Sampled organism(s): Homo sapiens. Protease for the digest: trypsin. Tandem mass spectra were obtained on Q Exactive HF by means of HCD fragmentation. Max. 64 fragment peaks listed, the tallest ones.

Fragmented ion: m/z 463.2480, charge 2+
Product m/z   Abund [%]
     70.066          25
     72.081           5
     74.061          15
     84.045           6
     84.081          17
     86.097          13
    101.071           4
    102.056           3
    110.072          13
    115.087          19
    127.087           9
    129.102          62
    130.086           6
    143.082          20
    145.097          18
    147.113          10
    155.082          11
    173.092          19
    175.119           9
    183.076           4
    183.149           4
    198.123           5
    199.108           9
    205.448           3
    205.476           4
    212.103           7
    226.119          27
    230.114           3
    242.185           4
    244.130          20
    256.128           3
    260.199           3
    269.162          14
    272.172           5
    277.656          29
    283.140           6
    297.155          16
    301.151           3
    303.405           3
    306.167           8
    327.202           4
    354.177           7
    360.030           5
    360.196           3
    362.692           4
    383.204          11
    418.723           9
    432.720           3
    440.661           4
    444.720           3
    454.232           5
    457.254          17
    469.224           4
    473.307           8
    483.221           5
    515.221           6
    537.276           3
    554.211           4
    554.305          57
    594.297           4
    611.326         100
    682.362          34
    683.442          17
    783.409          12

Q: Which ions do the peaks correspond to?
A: 175.119: y(1), 360.196: y(3), 457.254: y(4), 554.305: y(5), 277.656: y(5)++, 611.326: y(6), 306.167: y(6)++, 682.362: y(7), 783.409: y(8), 143.082: b(2), 244.130: b(3), 537.276: y(5)-NH3, 594.297: y(6)-NH3, 383.204: y(8)-H2O++, 418.723: y(9)-H2O++, 226.119: b(3)-H2O, 297.155: b(4)-H2O, 354.177: b(5)-H2O, 115.087: a(2), 127.087: internal GP-CO, 145.097: internal AT-CO, 155.082: internal GP, 173.092: internal AT, 212.103: internal PN, 230.114: internal TAG, 283.140: internal PNA, 301.151: internal ATAG, 70.066: Imm-P, 74.061: Imm-T

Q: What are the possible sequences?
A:
#1 AATAGPPNAR (prob. 0.99)